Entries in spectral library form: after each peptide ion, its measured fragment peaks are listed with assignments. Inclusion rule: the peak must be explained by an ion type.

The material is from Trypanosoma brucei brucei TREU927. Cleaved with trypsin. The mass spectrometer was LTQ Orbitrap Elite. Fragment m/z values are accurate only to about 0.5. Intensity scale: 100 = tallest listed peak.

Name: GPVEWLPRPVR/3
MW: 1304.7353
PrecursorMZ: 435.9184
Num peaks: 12
127.1 4 a2
155.1 11 b2
175.1 2 y1
254.1 4 b3
312.7 6 y5(2+)
369.3 10 y6(2+)
371.2 2 y3
383.3 5 b4
417.1 22 y10(3+)
462.5 34 y7(2+)
527.0 91 y8(2+)
576.5 100 y9(2+)
Confidence: firm, 99%

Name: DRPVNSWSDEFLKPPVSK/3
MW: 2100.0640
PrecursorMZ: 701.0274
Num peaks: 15
509.4 12 y5-H2O
523.0 14 y9(2+)
527.4 50 y5
528.4 15 y5 M+1
655.5 21 y6
656.6 10 y6 M+1
662.9 100 y17(3+)
669.3 10 b6
768.7 17 y7
817.2 34 y14(2+)
855.6 12 b7
915.7 23 y8 or y16(2+)
934.8 17 b16(2+)
942.5 12 b8
978.3 11 b17(2+)
Confidence: firm, 99%

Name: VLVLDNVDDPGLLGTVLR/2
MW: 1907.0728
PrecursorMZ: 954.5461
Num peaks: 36
387.3 6 y3
540.3 8 b5
545.3 41 y5
546.4 7 y5 M+1
637.4 15 b6-NH3
638.4 6 b6-NH3 M+1
640.4 6 y6-H2O
654.4 10 b6
658.4 46 y6
659.4 10 y6 M+1
736.5 24 b7-NH3
753.5 24 b7
754.4 9 b7 M+1
771.6 9 y7
799.2 10 y15(2+)
848.8 10 y16(2+)
868.5 13 b8
925.7 100 y9
926.6 37 y9 M+1
983.6 28 b9
984.5 11 b9 M+1
1040.7 29 y10
1041.6 13 y10 M+1
1137.6 7 b11
1155.7 87 y11
1156.7 37 y11 M+1
1250.7 12 b12
1251.7 7 b12 M+1
1254.8 10 y12
1255.8 8 y12 M+1
1363.8 11 b13
1364.8 11 b13 M+1
1368.9 14 y13
1369.8 8 y13 M+1
1483.9 16 y14
1484.8 12 y14 M+1
Confidence: firm, 99%

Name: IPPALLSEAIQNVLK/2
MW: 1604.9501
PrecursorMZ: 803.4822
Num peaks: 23
379.3 6 b4
473.3 7 y4
492.4 11 b5
601.4 9 y5
605.4 12 b6
692.5 4 b7
698.4 8 y13(2+)
714.3 9 y6
747.2 100 y14(2+)
785.4 18 y7
786.5 11 y7 M+1
794.5 5 prec-H2O(2+)
821.7 5 b8
892.7 7 b9
914.7 8 y8
1001.6 24 y9
1002.7 7 y9 M+1
1005.7 6 b10
1114.7 12 y10
1133.7 9 b11
1395.9 20 y13
1396.9 14 y13 M+1
1459.9 4 b14
Confidence: firm, 99%

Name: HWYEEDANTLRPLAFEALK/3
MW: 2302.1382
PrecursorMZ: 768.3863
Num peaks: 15
296.3 7 a2
324.1 16 b2
469.3 3 b3-H2O
722.8 25 y13(2+) or y18(3+)
844.9 11 y15(2+)
860.5 6 b6
861.5 3 b6 M+1
888.6 3 y8
889.8 2 y8 M+1
909.3 18 y16(2+)
987.4 10 b16(2+)
990.8 100 y17(2+)
1022.9 13 b17(2+)
1079.4 11 b18(2+)
1083.9 44 y18(2+)
Confidence: firm, 99%

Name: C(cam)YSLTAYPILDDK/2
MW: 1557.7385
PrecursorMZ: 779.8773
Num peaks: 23
296.1 19 a2
324.1 27 b2
377.2 10 y3
393.1 25 b3-H2O
411.1 21 b3
490.2 12 y4
506.2 19 b4-H2O
625.4 14 b5
678.4 19 b6-H2O
696.3 15 b6
700.4 94 y6
701.5 19 y6 M+1
770.7 32 prec-H2O(2+)
859.5 16 b7
863.6 100 y7
864.5 24 y7 M+1
934.5 53 y8
935.6 27 y8 M+1
1035.6 74 y9
1036.6 21 y9 M+1
1148.7 17 y10
1235.8 40 y11
1236.8 15 y11 M+1
Confidence: firm, 99%